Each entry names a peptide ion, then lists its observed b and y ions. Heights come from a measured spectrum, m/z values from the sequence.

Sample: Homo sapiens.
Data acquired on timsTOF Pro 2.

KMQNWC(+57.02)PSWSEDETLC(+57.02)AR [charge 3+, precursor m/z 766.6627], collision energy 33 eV
406.19;74 <y3>
519.27;39 <y4>
620.32;94 <y5>
653.28;19 <b10²⁺>
677.29;35 <y11²⁺>
717.80;61 <b11²⁺>
725.82;16 <y12²⁺>
749.36;43 <y6>
848.35;36 <b6>
864.39;84 <y7>
1019.92;38 <y16²⁺>
1080.46;100 <y9>
1218.52;77 <b9>

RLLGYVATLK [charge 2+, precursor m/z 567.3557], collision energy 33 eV
361.24;23 <y3>
432.28;38 <y4>
440.30;13 <b4>
603.36;77 <b5>
702.43;100 <b6>
773.47;60 <b7>
874.51;53 <b8>
987.60;47 <b9>

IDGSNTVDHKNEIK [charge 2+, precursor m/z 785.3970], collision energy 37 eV
260.20;100 <y2>
503.28;44 <y4>
768.44;20 <y6>
802.36;52 <b8>
982.53;20 <y8>
1067.51;24 <b10>
1456.70;56 <y13>